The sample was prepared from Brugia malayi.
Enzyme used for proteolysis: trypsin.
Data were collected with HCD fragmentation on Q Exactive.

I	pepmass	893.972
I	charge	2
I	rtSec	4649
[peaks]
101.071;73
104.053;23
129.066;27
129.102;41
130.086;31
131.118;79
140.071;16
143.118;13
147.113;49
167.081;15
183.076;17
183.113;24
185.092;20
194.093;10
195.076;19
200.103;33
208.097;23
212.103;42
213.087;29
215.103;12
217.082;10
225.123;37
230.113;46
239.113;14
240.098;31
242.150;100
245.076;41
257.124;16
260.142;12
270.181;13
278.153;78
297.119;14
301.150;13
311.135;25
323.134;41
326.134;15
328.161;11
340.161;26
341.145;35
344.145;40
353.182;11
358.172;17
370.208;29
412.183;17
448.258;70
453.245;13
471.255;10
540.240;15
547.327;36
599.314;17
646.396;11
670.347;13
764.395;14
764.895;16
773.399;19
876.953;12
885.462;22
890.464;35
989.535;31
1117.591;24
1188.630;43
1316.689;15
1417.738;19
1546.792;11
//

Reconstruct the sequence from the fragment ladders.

The precursor ion at m/z 893.972 carries charge 2+, so its neutral mass is 1785.929 Da.

y ladder from the C-terminus, baseline water + proton = 19.018:
y1 147.113: +128.095 = K
y2 278.153: +131.040 = M
y4 448.258: +170.105 = tentatively A + V, or G + L/I, order unknown
y5 547.327: +99.069 = V
y6 646.396: +99.069 = V
y8 890.464: +244.068 = tentatively D + E, order unknown
y9 989.535: +99.071 = V
y10 1117.591: +128.056 = Q
y11 1188.630: +71.039 = A
y12 1316.689: +128.059 = Q
y13 1417.738: +101.049 = T
From: last y ion; to: whole peptide (MH+); difference: 369.20 = a gap (residues unknown)

b series (read from the N-terminus; start 1.007, a proton):
b2 242.150: +241.143 = tentatively L/I + Q, order unknown
b3 370.208: +128.058 = Q
b4 471.255: +101.047 = T
b5 599.314: +128.059 = Q
b6 670.347: +71.033 = A

These steps get as far as [241.143]QTQAQV[244.068]VV[170.105]MK, leaving the gaps open.

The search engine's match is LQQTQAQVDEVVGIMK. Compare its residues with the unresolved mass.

The gap of 241.143 is LQ, calculated 241.143.
The gap of 244.068 is DE, calculated 244.070.
The gap of 170.105 is GI, calculated 170.106.
Peptide mass: 1785.929 Da (calculated).

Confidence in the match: 0.99
Peak assignments: 242.15 is b2 | 278.15 is y2 | 101.07 is immonium Q | 448.26 is y4 | 147.11 is y1 | 230.11 is internal-QT | 1188.63 is y11 | 212.10 is internal-QT-18 | 129.10 is y1-18 | 245.08 is internal-DE | 344.15 is internal-VDE | 225.12 is b2-17 | 547.33 is y5 | 890.46 is y8 | 200.10 is internal-QA | 989.54 is y9 | 130.09 is y1-17 | 370.21 is b3 | 340.16 is internal-QQT-18 | 1117.59 is y10 | 104.05 is immonium M | 885.46 is prec-17^2+ | 773.40 is y14^2+ | 1417.74 is y13 | 599.31 is b5 | 358.17 is internal-QQT | 257.12 is internal-QQ | 764.90 is y14-18^2+ isotope | 326.13 is internal-VDE-18 | 1316.69 is y12 | 764.40 is y14-18^2+ | 453.25 is b4-18 | 270.18 is internal-VGI | 670.35 is b6 | 301.15 is internal-TQA | 260.14 is y2-18 | 215.10 is internal-VD | 353.18 is b3-17 | 646.40 is y6 | 328.16 is internal-QAQ | 217.08 is internal-DE-28 | 471.26 is b4